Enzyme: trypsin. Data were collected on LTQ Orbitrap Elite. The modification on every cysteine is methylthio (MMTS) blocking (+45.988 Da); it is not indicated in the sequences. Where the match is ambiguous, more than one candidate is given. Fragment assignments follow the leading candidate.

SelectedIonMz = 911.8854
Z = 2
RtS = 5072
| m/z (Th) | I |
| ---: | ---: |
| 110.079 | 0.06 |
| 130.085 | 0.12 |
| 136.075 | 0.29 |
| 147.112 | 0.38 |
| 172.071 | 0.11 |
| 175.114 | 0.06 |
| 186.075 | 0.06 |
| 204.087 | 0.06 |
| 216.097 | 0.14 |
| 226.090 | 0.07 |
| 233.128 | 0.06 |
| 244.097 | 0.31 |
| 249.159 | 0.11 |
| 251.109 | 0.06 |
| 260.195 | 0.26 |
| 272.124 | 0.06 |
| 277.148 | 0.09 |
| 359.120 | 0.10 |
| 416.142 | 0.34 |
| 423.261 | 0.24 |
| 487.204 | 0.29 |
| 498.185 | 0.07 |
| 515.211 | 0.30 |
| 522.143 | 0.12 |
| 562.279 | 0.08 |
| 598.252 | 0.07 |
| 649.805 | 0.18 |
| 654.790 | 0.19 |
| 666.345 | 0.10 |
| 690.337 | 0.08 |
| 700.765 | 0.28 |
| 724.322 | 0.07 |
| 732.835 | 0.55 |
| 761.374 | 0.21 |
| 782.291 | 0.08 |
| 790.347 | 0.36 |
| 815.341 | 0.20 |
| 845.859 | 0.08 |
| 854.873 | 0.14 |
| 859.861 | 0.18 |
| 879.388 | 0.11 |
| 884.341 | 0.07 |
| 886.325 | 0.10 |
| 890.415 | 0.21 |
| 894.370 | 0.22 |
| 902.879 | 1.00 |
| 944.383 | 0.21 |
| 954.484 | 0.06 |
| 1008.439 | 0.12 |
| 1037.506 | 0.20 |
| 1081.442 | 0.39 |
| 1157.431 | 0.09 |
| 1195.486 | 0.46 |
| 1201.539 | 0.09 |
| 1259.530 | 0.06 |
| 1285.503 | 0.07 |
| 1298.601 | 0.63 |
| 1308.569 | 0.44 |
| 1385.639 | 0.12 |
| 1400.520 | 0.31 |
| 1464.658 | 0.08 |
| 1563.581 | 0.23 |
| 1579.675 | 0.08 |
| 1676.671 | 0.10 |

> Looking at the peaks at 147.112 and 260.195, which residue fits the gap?
The gap amounts to 113.083; the matching residue is leucine or isoleucine (L/I) at residue mass 113.084.

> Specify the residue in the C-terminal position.
It is lysine (K).

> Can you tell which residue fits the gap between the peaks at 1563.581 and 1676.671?
The gap comes to 113.090. The residue that fits is leucine or isoleucine (L/I), residue mass 113.084.

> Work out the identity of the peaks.
y1-NH3 130.085
imm. Y 136.075
y1 147.112
a2 216.097
y2 260.195
internal-DGV 272.124
b3 359.120
b4 416.142
y3 423.261
b5-NH3 498.185
b5 515.211
y10^2+ 598.252
y11^2+ 654.790
y6 666.345
b13^2+ 700.765
b7-H2O 724.322
y13^2+ 732.835
b14^2+ 782.291
y14^2+ 790.347
y7 815.341
y15-H2O^2+ 845.859
y15^2+ 854.873
b8 879.388
prec-H2O^2+ 902.879
y8 944.383
b9 1008.439
y9 1081.442
b10 1157.431
y10 1195.486
b12 1285.503
y11 1308.569
b13 1400.520
y13 1464.658
b14 1563.581
y14 1579.675
b15 1676.671

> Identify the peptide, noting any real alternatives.
NEDGVLNHECGADYIK
Confidence in the match: 90%

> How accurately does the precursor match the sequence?
We calculate m/z 911.8904, so the error is -5.4 ppm.

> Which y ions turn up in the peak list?
y1, y2, y3, y6, y7, y8, y9, y10, y11, y13, y14 and y15.

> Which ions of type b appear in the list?
b3, b4, b5, b8, b9, b10, b12, b13, b14 and b15.

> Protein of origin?
phosphoacetylglucosamine mutase (HPBE_LOCUS16290, A0A3P8BFC7), residues 259 to 274.